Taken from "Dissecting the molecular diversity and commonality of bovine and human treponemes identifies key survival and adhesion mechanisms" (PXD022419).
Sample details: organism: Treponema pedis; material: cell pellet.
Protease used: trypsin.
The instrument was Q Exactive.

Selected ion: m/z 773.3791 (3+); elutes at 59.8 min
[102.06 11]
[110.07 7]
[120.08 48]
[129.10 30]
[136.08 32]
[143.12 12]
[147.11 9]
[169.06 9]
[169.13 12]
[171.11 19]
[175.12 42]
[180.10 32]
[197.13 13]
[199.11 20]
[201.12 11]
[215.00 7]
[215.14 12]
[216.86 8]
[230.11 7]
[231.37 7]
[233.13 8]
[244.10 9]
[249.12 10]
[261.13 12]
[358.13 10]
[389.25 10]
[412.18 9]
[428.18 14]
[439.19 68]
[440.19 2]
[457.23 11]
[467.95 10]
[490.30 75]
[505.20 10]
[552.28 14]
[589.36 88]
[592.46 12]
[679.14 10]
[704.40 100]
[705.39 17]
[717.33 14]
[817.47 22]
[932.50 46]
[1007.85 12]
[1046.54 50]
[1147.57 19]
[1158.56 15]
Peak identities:
- y1, 175.12
- y3, 389.25
- y4, 490.30
- y5, 589.36
- y6, 704.40
- y7, 817.47
- y8, 932.50
- y9, 1046.54
- y10, 1147.57
- b3, 244.10
- b4, 358.13
- b7, 717.33
- b2-H2O, 169.06
- b5-H2O, 439.19
- b6-H2O, 552.28
- a1, 102.06
- int PT-CO, 171.11
- int TL-H2O, 197.13
- int PT, 199.11
- int TL, 215.14
- int LM[Oxidation]-CO, 233.13
- int LM[Oxidation], 261.13
- int PTND, 428.18
Assignment: EGGNVLM[Oxidation]LDEPTNDLDVTTLR
Estimated probability: 99%
Could also be: none in contention
Chemical formula: C96H160N26O38S; Calculated monoisotopic mass: 2317.1108 Da; Matched intensity: 67%; Cleavages seen: 12 of 20; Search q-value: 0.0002; Order not shown by the fragments: E1-G3, V5-M7, L8-P11, T19-L20